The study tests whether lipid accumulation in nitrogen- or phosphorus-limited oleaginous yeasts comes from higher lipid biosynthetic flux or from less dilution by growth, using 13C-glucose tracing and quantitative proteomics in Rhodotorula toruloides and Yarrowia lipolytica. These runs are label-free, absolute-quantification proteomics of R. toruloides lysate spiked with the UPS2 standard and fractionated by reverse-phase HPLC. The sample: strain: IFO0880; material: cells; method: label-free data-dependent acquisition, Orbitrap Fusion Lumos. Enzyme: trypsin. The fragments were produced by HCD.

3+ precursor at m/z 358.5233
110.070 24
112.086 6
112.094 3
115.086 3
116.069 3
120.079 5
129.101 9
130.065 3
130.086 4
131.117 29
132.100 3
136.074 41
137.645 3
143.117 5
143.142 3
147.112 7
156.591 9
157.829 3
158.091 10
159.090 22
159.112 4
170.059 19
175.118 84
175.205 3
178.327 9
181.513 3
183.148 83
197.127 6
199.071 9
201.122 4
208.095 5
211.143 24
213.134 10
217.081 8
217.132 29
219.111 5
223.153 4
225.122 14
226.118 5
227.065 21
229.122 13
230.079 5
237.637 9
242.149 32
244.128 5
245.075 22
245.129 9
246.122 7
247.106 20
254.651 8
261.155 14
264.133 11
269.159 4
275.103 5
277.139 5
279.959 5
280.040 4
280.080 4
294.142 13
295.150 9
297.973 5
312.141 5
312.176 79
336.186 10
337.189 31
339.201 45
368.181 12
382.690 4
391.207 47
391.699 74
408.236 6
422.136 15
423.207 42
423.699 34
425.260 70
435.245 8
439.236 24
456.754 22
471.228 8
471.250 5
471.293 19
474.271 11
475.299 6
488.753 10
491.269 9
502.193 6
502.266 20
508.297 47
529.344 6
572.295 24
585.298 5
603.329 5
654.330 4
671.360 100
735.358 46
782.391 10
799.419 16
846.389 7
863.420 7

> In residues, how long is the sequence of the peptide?
Its length is 8 residues.

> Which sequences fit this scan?
- PLQYM[+15.9949]LHR (confidence 99%)

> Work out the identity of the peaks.
671.360 y5-CH4SO+, 175.118 y1+, 183.148 a2+, 312.176 y2+, 425.260 y3+, 508.297 y4-CH4SO+, 735.358 y5+, 339.201 b3+, 136.074 imm Y, 423.699 y6-NH3++, 337.189 precursor-CH4SO+++, 572.295 y4+, 211.143 b2+, 110.070 imm H, 456.754 y7-CH4SO++, 502.266 b4+, 799.419 y6-CH4SO+, 368.181 y5++, 474.271 a4+, 158.091 y1-NH3+, 488.753 y7++, 213.134 y3++, 336.186 y5-CH4SO++, 295.150 y2-NH3+, 156.591 y2++, 846.389 y6-NH3+, 863.420 y6+, 112.086 imm R-NH3, 408.236 y3-NH3+, 585.298 b5-CH4SO+

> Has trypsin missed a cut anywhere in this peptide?
No, none.

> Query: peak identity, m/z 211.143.
The ion at m/z 211.143 is b2+, corresponding to the first 2 residues (PL), charge 1+.